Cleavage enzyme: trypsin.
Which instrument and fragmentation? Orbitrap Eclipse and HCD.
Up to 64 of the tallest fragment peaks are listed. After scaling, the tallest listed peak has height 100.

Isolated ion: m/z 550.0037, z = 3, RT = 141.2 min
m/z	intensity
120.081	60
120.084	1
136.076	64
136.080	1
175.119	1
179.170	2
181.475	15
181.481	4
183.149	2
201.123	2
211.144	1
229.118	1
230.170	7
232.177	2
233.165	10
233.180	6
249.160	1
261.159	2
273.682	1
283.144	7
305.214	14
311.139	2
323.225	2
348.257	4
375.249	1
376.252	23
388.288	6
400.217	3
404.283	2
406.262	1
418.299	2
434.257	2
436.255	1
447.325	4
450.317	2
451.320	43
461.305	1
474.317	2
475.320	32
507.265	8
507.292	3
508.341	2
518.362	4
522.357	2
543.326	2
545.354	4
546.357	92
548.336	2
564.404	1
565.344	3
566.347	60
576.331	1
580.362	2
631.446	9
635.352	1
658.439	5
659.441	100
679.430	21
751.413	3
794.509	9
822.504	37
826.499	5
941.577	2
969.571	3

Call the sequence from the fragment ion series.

The precursor has m/z 550.0037 and charge 3+, which gives a neutral mass of 1646.989 Da.

y ladder (C-terminus first), start = water + proton (19.018):
y1 451.320: +432.302 = K(+304.21)
y2 566.347: +115.027 = D
y3 679.430: +113.083 = L/I
y4 826.499: +147.069 = F
Interval from the last y ion to the full peptide (MH+): 821.50 = an open gap

b series, N-terminal end first, starting from the mass of a proton (1.007):
b1 376.252: +375.245 = A with the terminal +304.21
b2 475.320: +99.068 = V
b3 546.357: +71.037 = A
b4 659.441: +113.084 = L/I
b5 822.504: +163.063 = Y
b6 969.571: +147.067 = F
Spacing between the final b ion and MH+ minus water: 660.41 = an open gap

The peptide matched here is (tmtpro)-AVALYFIDK(tmtpro); its mass is calculated as 1646.989 Da. The mass differences alone cannot distinguish L from I.

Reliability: near certain
Matched peaks:
| m/z | ion |
|---|---|
| 120.081 | imm F |
| 136.076 | imm Y |
| 201.123 | int(ID-CO) |
| 229.118 | int(ID) |
| 233.165 | int(FI-CO) |
| 261.159 | int(FI) |
| 283.144 | int(YF-CO) |
| 305.214 | intact tag |
| 311.139 | int(YF) |
| 348.257 | a1+ |
| 376.252 | b1+ |
| 447.325 | a2+ |
| 451.320 | y1+ |
| 475.320 | b2+ |
| 518.362 | a3+ |
| 546.357 | b3+ |
| 548.336 | y2-H2O+ |
| 566.347 | y2+ |
| 631.446 | a4+ |
| 659.441 | b4+ |
| 679.430 | y3+ |
| 794.509 | a5+ |
| 822.504 | b5+ |
| 826.499 | y4+ |
| 941.577 | a6+ |
| 969.571 | b6+ |